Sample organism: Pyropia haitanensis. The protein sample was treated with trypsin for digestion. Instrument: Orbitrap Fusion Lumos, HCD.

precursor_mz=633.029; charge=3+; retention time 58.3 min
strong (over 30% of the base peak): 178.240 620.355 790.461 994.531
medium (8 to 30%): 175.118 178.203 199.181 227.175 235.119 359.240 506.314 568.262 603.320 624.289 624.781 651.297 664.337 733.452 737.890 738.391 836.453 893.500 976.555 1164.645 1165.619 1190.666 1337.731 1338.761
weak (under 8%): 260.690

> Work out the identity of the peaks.
175.118 = y1 +R, 359.240 = y3 +LA, 506.314 = y4 +F, 620.355 = y5 +N, 790.461 = y7 +GI, 1190.666 = y11, 1337.731 = y12 +F, 737.890 = y13^2+ +H, 227.175 = b2 +LL, 893.500 = b8, 994.531 = b9 +T, 1164.645 = b11 +IG, 603.320 = y5-NH3, 199.181 = a2, 235.119 = int. PH, 738.391 = y13^2+ M+1

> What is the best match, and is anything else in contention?
#1 LLVPHFADTIGINFLAR (prob. 0.99)

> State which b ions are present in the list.
b2, b8, b9 and b11.

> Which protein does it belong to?
Lipoxygenase (lox, J7JU42), residues 611 to 627.

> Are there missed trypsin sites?
No site was missed.